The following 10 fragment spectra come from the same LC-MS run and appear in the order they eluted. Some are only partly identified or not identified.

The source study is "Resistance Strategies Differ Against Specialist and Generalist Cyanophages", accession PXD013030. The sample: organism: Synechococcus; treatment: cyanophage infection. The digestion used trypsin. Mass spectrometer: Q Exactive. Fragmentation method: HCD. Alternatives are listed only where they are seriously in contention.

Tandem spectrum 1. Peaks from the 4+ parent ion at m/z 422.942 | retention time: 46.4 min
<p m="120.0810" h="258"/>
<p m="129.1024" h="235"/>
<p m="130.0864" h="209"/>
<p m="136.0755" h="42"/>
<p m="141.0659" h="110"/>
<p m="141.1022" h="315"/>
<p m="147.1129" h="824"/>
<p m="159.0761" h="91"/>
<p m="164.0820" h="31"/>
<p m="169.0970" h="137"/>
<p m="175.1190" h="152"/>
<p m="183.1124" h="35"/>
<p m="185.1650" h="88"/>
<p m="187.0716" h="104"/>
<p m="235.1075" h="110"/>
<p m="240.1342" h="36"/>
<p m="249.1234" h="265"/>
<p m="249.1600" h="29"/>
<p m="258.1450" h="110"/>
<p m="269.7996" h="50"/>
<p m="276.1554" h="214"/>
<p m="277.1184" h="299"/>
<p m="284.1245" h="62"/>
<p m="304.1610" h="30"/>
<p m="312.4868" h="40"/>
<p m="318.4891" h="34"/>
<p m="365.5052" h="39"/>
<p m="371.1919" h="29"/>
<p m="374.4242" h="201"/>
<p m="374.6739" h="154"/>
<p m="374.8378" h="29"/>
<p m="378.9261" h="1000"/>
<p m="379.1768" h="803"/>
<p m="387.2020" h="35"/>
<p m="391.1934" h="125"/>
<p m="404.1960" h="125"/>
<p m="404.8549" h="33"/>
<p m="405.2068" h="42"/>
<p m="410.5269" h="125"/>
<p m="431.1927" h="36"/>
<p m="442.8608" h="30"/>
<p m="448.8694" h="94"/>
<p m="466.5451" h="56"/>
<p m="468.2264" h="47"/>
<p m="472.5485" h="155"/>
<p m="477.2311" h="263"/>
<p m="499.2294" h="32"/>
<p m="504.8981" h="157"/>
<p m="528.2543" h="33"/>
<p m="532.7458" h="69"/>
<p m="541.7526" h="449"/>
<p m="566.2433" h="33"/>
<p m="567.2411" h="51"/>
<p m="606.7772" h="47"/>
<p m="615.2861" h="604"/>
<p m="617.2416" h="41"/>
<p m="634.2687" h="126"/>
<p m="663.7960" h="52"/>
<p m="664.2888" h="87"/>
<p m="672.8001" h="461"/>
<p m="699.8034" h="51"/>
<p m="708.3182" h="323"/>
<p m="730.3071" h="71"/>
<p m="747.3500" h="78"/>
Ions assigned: none made
Assignment: none found
Neutral mass: 1687.739 Da

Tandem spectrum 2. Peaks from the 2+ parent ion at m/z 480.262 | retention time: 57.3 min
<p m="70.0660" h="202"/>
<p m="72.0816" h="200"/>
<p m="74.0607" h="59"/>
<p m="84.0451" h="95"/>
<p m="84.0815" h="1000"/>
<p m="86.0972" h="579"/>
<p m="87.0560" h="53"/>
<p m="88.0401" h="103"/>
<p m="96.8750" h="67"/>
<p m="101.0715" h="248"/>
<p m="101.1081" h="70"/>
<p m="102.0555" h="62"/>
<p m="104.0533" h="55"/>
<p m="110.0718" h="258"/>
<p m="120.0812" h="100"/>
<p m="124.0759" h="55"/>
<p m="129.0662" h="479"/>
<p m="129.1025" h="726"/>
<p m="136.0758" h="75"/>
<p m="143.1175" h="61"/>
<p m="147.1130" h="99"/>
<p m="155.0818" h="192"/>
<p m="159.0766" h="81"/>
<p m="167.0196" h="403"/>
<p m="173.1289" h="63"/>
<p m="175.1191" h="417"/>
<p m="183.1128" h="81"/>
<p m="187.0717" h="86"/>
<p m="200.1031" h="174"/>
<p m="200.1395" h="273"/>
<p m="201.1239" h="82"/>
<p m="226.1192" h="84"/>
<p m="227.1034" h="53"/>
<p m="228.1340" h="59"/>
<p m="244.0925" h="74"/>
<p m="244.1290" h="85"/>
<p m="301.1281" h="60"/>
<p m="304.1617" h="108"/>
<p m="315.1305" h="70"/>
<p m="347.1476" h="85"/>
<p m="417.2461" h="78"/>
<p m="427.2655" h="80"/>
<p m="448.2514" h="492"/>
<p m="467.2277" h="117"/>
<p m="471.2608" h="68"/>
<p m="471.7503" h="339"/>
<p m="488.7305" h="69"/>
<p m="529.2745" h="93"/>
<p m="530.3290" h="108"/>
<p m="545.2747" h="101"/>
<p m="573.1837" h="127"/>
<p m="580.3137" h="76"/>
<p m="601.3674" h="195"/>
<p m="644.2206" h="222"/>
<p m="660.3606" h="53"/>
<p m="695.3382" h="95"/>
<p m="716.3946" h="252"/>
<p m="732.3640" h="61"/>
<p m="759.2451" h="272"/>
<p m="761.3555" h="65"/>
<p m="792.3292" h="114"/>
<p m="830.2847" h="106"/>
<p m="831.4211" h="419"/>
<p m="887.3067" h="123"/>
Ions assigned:
ion	m/z
y1 +R	175.1191
y2 +E	304.1617
y3 +I	417.2461
y4 +L	530.3290
y5 +A	601.3674
y6 +D	716.3946
y7 +D	831.4211
b2 +KD	244.1290
b2-H2O	226.1192
b2-NH3	227.1034
a1	101.1081
prec-H2O^2	471.2608
prec-NH3^2	471.7503
immonium E-H2O	84.0451
immonium K-NH3	84.0815
immonium L/I	86.0972
immonium D	88.0401
immonium E	102.0555
Assignment: KDDALIER - 99%
Theoretical neutral mass: 958.5084 Da
Neutral mass: 958.509 Da
Cleavage: one end was not made by the enzyme
Order not shown by the fragments: none

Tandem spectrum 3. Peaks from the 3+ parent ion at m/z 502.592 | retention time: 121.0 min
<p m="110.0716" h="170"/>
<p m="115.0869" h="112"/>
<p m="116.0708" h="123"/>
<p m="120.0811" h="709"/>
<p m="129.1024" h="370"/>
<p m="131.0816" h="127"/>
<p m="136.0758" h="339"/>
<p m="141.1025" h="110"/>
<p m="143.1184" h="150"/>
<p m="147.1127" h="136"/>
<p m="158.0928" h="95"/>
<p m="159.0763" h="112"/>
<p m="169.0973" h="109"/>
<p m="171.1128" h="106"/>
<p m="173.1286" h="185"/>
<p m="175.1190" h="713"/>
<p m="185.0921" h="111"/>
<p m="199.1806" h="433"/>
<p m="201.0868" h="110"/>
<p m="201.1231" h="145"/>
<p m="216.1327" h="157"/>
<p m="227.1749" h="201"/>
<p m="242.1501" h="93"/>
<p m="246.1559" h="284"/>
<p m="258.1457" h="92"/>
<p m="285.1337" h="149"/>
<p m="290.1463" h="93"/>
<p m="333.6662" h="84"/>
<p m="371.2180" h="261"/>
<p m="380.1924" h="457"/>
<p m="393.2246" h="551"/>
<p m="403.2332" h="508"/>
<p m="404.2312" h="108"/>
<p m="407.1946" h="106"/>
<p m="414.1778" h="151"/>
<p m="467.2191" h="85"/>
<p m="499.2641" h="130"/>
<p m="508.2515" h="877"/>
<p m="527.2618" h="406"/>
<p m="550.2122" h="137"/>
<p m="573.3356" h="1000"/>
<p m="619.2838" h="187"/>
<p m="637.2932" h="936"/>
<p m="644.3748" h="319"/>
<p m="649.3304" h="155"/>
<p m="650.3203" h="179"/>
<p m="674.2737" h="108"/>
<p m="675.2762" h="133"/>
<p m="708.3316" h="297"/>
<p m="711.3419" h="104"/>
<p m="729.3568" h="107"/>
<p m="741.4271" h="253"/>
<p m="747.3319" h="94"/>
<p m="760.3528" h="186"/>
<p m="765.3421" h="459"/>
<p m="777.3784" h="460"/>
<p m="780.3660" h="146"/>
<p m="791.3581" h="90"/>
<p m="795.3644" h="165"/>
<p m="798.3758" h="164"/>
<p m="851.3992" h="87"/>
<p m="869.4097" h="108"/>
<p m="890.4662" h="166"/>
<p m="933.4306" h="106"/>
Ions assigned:
ion	m/z
y1 +R	175.1190
y2 +D	290.1463
y3 +I	403.2332
y5 +AV	573.3356
y6 +A	644.3748
y7 +P	741.4271
y7^2	371.2180
b2 +SK	216.1327
b6	650.3203
b7 +D	765.3421
b9 +PA	933.4306
b9^2	467.2191
y1-NH3	158.0928
b7-H2O	747.3319
int(AAV)	242.1501
int(KYN[Deamidated])	407.1946
immonium Y	136.0758
Assignment: SKYN[Deamidated]GVDPAAVIDR - 90%
Theoretical neutral mass: 1504.7522 Da
Neutral mass: 1504.754 Da
Order not shown by the fragments: S1-K2, Y3-V6, A10-V11

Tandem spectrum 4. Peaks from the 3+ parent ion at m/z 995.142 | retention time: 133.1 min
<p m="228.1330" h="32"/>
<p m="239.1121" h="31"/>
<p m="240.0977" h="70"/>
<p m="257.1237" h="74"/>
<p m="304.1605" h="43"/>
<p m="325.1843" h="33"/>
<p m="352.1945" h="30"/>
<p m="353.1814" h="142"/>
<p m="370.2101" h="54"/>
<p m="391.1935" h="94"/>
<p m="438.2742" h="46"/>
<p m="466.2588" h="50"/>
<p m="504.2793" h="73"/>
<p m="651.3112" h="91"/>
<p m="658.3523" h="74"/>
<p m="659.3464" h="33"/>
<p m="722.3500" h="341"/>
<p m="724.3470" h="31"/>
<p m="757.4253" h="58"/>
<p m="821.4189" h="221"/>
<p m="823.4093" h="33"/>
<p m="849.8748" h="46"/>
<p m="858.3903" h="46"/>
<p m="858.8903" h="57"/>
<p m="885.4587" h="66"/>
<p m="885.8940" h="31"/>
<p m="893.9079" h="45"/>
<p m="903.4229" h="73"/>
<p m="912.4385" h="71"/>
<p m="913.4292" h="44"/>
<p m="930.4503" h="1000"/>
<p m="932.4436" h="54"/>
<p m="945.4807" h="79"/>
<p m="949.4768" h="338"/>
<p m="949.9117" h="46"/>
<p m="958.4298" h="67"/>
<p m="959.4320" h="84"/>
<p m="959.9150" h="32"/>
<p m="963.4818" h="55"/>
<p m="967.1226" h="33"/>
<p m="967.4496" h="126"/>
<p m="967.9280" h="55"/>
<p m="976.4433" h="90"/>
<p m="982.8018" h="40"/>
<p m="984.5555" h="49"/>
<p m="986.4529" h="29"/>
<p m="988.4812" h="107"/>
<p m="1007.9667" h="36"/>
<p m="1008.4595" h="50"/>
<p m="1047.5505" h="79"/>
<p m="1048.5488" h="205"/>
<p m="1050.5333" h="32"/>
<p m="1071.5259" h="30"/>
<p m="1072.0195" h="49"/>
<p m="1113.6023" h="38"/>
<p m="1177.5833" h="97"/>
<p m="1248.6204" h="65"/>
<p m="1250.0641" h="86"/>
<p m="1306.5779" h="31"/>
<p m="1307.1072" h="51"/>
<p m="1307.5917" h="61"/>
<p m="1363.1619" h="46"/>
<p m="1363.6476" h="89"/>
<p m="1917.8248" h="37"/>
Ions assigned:
ion	m/z
y2 +ER	304.1605
y3 +S	391.1935
y4 +L	504.2793
y5 +M[Oxidation]	651.3112
y6 +A	722.3500
y7 +V	821.4189
y8 +Q	949.4768
y9 +V	1048.5488
y10 +E	1177.5833
y11 +A	1248.6204
y24^2	1307.5917
b2 +QQ	257.1237
b3 +L	370.2101
y6-CH4SO	658.3523
y8-NH3	932.4436
b2-H2O	239.1121
b2-NH3	240.0977
b3-H2O	352.1945
b3-NH3	353.1814
b4-NH3	466.2588
b8-H2O	945.4807
b18-H2O^2	959.4320
b18-NH3^2	959.9150
int(IN)	228.1330
Assignment: QQLINTHQTH[Oxidation]GTDTGSAEVQVAM[Oxidation]LSER - 40%; alternatively QQLINTH[Oxidation]QTHGTDTGSAEVQVAM[Oxidation]LSER - 25%; alternatively none of these - 35%
Same sequence; the site is what is uncertain.
Neutral mass: 2982.404 Da

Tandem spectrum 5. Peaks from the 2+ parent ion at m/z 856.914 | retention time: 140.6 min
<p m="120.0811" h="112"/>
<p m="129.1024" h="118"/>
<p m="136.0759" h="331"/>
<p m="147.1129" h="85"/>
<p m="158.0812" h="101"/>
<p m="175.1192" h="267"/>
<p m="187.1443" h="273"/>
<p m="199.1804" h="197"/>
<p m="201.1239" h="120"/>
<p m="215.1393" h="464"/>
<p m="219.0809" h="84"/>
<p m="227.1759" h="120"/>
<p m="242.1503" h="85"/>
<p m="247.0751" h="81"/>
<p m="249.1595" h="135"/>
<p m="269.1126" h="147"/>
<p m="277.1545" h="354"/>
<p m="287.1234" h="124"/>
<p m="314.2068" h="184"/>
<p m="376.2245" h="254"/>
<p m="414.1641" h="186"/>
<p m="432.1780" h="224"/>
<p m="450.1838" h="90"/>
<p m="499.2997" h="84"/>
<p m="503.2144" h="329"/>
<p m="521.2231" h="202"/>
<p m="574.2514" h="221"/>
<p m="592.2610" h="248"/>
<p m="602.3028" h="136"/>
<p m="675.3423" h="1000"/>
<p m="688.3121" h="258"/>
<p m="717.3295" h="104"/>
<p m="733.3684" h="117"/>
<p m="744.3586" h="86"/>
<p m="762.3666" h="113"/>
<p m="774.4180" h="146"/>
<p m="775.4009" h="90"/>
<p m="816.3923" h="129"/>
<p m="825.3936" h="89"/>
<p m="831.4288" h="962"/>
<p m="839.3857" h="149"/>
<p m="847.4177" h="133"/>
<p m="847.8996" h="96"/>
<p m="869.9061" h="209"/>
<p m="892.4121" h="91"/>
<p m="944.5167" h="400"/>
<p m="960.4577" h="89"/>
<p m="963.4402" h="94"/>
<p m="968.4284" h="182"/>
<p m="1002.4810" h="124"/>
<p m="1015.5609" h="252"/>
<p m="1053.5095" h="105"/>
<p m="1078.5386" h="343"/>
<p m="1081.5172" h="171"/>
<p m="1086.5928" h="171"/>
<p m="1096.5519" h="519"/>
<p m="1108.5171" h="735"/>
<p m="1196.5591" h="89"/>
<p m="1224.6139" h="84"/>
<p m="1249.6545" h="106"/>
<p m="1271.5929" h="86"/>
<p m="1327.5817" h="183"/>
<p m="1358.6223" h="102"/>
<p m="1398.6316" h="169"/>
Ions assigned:
ion	m/z
y1 +R	175.1192
y6	602.3028
y7 +D	717.3295
y8 +V	816.3923
y9 +W	1002.4810
y11 +GH	1196.5591
y14^2 +VGL	733.3684
b2 +MD	247.0751
a2	219.0809
Assignment: MDVGLGHWVDGGQQGR with an M+1 precursor - 80%; alternatively none of these - 20%
Neutral mass: 1711.813 Da (M+1 peak)

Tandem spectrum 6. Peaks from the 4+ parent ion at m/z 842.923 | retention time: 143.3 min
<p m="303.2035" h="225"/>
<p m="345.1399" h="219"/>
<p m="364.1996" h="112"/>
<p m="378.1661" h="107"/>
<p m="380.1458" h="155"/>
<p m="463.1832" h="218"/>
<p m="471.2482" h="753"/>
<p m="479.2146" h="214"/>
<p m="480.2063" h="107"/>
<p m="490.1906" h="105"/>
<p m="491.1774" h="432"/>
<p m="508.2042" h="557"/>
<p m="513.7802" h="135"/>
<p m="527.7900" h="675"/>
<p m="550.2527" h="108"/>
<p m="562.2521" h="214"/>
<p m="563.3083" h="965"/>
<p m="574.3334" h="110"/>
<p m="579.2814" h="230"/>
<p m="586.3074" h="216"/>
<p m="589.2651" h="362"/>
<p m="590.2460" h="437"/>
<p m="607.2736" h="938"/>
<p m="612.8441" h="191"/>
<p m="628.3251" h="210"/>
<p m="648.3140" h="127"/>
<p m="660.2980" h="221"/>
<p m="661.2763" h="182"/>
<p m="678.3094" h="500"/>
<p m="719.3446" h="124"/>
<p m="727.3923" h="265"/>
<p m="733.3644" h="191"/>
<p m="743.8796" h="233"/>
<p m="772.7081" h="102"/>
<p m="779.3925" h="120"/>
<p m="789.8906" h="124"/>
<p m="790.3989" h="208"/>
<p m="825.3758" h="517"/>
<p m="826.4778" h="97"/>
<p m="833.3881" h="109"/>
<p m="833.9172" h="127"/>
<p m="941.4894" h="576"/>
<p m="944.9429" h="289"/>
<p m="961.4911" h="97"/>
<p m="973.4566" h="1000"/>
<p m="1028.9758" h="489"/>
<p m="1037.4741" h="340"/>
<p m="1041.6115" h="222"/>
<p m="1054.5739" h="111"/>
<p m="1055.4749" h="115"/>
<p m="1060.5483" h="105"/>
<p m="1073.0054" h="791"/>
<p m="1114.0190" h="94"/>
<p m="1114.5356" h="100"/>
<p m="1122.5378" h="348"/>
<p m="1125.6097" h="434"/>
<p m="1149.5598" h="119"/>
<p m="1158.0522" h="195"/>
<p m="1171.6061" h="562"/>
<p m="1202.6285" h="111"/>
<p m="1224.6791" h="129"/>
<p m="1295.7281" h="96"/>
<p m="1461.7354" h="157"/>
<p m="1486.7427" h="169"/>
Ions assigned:
ion	m/z
y3 +GVK	303.2035
y5 +RN[Deamidated]	574.3334
y11	1171.6061
y11^2	586.3074
y14 +DTV	1486.7427
y14^2	743.8796
y15^2 +A	779.3925
y18^2 +GNC[Carbamidomethyl]	944.9429
y19^2 +G	973.4566
y21^2 +AQ	1073.0054
y22^2 +V	1122.5378
y23^2 +A	1158.0522
b6	628.3251
b7 +V	727.3923
b7^2	364.1996
b9 +VD	941.4894
b9^2	471.2482
b10 +L	1054.5739
b10^2	527.7900
b11 +A	1125.6097
b11^2	563.3083
b12 +V	1224.6791
b12^2	612.8441
y20-NH3^2	1028.9758
y22-NH3^2	1114.0190
Assignment: MRP[Oxidation]GAVVVDLAVAQGGNC[Carbamidomethyl]ADTVPGQTVDRN[Deamidated]GVK - 45%; alternatively M[Oxidation]RPGAVVVDLAVAQGGNC[Carbamidomethyl]ADTVPGQTVDRN[Deamidated]GVK - 45%
Same sequence; the site is what is uncertain.
Neutral mass: 3367.663 Da

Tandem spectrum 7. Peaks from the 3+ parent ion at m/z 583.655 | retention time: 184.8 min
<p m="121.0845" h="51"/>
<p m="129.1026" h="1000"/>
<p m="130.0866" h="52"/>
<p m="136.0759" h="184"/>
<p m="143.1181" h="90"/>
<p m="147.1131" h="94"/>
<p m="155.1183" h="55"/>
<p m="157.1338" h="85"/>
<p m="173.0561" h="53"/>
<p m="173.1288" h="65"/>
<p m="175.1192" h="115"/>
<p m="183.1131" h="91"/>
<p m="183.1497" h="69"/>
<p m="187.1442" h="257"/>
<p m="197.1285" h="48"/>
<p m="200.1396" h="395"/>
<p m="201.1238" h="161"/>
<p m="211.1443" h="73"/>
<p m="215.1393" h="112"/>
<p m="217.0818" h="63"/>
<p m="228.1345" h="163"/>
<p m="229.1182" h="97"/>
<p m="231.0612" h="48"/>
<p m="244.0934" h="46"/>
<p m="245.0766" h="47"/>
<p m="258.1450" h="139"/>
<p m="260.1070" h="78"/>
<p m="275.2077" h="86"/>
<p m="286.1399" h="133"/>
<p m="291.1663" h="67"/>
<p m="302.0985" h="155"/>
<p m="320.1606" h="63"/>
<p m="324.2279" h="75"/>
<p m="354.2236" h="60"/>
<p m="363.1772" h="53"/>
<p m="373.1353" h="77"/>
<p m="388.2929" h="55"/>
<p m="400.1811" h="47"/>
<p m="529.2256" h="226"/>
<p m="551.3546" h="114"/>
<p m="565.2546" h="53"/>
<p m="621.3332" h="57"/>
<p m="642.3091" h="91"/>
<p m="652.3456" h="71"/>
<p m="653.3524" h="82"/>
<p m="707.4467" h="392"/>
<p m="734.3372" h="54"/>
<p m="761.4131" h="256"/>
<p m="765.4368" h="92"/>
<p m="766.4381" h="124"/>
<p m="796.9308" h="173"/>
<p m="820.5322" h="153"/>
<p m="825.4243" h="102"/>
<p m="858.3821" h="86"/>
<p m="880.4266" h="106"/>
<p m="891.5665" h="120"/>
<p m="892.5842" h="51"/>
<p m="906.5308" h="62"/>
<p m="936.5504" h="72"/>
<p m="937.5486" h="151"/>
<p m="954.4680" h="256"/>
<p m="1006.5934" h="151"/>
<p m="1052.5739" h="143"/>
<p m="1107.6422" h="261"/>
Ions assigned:
ion	m/z
y1 +K	147.1131
y2 +K	275.2077
y3 +L	388.2929
y4 +Y	551.3546
y6 +GV	707.4467
y6^2	354.2236
y7 +I	820.5322
y8 +A	891.5665
y9 +D	1006.5934
y10 +T	1107.6422
y14^2	761.4131
y15^2 +A	796.9308
b2 +[Carbamidomethyl]-VA	228.1345
b4 +GD	400.1811
b5 +E	529.2256
b6 +I	642.3091
b8 +TD	858.3821
y1-NH3	130.0866
a1	129.1026
a2	200.1396
int(GD)	173.0561
int(IT-CO)	187.1442
int(IT-H2O)	197.1285
int(IT)	215.1393
int(TD)	217.0818
int(AGD)	244.0934
int(DE)	245.0766
int(GDE)	302.0985
int(GVY)	320.1606
int(AGDE)	373.1353
immonium Y	136.0759
Assignment: [Carbamidomethyl]-VAGDEITDAIGVYLKK - 90%
Theoretical neutral mass: 1747.9356 Da
Neutral mass: 1747.943 Da
Order not shown by the fragments: G3-D4, G11-V12

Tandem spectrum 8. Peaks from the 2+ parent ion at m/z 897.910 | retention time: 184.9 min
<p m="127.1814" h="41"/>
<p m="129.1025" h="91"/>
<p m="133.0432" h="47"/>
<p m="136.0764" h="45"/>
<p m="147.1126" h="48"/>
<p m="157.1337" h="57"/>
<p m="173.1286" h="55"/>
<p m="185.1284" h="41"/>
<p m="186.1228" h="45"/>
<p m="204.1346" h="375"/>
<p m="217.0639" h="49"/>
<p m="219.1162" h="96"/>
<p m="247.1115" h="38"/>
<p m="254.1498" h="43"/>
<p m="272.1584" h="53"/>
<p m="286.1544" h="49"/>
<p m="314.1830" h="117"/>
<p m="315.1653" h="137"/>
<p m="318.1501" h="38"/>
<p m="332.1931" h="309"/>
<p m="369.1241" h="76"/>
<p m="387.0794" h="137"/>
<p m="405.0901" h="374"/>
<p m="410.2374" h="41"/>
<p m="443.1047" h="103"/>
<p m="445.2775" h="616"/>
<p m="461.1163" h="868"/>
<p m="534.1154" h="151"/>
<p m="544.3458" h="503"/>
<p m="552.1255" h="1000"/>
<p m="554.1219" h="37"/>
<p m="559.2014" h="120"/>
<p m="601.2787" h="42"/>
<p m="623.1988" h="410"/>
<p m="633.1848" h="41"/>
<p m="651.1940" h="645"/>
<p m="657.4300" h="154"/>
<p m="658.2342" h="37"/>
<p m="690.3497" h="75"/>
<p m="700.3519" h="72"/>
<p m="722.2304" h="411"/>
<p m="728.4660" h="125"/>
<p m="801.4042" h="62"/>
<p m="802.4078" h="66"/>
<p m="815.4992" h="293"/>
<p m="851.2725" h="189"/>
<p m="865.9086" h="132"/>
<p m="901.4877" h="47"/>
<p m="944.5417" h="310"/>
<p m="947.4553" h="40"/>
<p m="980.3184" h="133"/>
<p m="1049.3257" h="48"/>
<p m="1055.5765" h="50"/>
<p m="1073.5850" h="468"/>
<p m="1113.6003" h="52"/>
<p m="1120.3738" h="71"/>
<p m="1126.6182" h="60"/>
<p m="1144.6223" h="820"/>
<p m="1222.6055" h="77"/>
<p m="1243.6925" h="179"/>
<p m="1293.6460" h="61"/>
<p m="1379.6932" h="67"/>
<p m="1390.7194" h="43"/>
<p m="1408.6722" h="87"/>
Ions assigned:
ion	m/z
y1 +K	147.1126
y2 +G	204.1346
y3 +Q	332.1931
y4 +L	445.2775
y5 +V	544.3458
y6 +I	657.4300
y7 +A	728.4660
y8 +S	815.4992
y9 +E	944.5417
y10 +E	1073.5850
y11 +A	1144.6223
y12 +V	1243.6925
y13 +M[Oxidation]	1390.7194
b3 +C[Pyro-carbamidomethyl]TC[Carbamidomethyl]	405.0901
b4 +M[Oxidation]	552.1255
b5 +V	651.1940
b6 +A	722.2304
b7 +E	851.2725
b8 +E	980.3184
y1-H2O	129.1025
y2-H2O	186.1228
y3-H2O	314.1830
y3-NH3	315.1653
y10-H2O	1055.5765
y11-H2O	1126.6182
b3-H2O	387.0794
b4-H2O	534.1154
b5-H2O	633.1848
b6-CH4SO	658.2342
b10-H2O	1120.3738
a2	217.0639
a5	623.1988
prec-CH4SO^2	865.9086
int(AI-CO)	157.1337
int(AI)	185.1284
int(M[Oxidation]V-CO)	219.1162
int(M[Oxidation]V)	247.1115
int(SAI-H2O)	254.1498
int(SAI)	272.1584
int(M[Oxidation]VA)	318.1501
immonium C(cam)	133.0432
Assignment: C[Pyro-carbamidomethyl]TC[Carbamidomethyl]M[Oxidation]VAEESAIVLQGK - 75%; alternatively none of these - 25%
Neutral mass: 1793.805 Da

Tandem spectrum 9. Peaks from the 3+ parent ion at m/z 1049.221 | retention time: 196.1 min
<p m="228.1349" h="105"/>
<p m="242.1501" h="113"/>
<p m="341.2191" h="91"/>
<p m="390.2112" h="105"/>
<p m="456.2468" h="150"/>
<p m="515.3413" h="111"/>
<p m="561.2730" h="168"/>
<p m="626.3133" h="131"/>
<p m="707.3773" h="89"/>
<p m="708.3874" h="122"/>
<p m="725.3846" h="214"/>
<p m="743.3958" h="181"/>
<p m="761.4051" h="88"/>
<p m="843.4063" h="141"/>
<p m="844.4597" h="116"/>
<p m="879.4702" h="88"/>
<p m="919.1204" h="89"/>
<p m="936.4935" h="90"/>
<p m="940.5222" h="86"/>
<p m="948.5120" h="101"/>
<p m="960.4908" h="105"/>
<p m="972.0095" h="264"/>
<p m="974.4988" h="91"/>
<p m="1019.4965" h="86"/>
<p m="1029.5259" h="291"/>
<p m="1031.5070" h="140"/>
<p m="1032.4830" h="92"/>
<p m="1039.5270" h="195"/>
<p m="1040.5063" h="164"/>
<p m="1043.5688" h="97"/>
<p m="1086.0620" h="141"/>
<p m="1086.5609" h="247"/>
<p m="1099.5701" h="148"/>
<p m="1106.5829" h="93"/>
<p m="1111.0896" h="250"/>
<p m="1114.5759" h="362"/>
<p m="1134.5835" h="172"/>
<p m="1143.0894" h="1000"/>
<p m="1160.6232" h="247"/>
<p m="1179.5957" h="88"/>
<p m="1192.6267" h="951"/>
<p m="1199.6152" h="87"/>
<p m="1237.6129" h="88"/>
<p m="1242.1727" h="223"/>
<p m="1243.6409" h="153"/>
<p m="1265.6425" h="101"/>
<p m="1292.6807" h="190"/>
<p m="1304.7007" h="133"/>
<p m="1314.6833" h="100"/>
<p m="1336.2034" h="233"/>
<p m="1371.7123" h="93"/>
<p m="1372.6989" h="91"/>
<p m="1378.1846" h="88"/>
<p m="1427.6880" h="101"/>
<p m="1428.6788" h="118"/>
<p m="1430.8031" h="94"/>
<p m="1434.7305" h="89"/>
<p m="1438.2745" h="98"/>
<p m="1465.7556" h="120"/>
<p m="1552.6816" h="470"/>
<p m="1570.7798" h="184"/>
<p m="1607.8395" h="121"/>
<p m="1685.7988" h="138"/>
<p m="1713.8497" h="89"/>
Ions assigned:
ion	m/z
y4	515.3413
y11	1160.6232
y17^2	879.4702
y18^2 +N	936.4935
y19^2 +A	972.0095
y20^2 +D	1029.5259
y21^2 +L	1086.0620
y22^2 +G	1114.5759
y23^2 +G	1143.0894
y24^2 +V	1192.6267
y26^2 +TV	1292.6807
y27^2 +S	1336.2034
y28^2 +A	1371.7123
y30^2 +TS	1465.7556
b8	761.4051
y23-CH4SO^2	1111.0896
y23-NH3^2	1134.5835
b5-H2O	456.2468
b8-H2O	743.3958
int(GGL)	228.1349
y21^2 isotope	1086.5609
Assignment: TLTSASTVVGGLDANAPQTISGAAALM[Oxidation]DALRR with an M+1 precursor - 90%
Theoretical neutral mass: 3143.6245 Da
Neutral mass: 3144.641 Da (M+1 peak)
Order not shown by the fragments: T1-L2, T3-S4, T7-V8, A16-S21, G22-D28, A29-R32

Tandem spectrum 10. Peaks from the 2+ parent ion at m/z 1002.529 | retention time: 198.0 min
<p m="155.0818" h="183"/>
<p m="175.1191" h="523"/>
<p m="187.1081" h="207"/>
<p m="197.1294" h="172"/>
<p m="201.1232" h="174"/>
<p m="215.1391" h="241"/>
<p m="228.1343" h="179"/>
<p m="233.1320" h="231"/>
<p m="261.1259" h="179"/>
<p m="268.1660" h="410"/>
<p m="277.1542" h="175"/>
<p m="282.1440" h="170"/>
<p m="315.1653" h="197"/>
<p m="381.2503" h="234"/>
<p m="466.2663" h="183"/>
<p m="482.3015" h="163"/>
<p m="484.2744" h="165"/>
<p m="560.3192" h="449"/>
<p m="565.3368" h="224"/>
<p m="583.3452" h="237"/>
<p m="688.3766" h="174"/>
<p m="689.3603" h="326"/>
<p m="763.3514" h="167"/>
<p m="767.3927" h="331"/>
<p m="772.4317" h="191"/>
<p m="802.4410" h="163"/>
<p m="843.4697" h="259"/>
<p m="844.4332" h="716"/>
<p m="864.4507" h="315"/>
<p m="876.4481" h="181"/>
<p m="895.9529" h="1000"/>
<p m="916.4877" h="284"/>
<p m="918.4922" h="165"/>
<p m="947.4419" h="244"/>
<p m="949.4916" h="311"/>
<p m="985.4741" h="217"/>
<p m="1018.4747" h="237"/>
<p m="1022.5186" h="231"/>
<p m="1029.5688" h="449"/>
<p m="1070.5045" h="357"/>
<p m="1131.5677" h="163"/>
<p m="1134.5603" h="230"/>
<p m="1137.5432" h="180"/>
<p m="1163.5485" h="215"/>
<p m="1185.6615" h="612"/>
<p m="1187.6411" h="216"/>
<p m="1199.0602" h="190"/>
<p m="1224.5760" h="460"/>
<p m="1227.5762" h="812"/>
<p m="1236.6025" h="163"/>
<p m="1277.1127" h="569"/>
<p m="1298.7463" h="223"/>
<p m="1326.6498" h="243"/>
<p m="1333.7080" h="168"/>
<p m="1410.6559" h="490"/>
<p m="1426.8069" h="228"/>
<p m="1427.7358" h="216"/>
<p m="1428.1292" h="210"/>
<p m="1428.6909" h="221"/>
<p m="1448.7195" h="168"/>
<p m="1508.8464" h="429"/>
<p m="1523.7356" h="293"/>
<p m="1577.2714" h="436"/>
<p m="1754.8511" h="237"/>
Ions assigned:
ion	m/z
y1 +R	175.1191
y6	844.4332
y10	1333.7080
y11 +D	1448.7195
a2	215.1391
Assignment: LETVIDTQFIPW[Oxidation]LEQR - 30%; alternatively none of these - 70%
Neutral mass: 2003.043 Da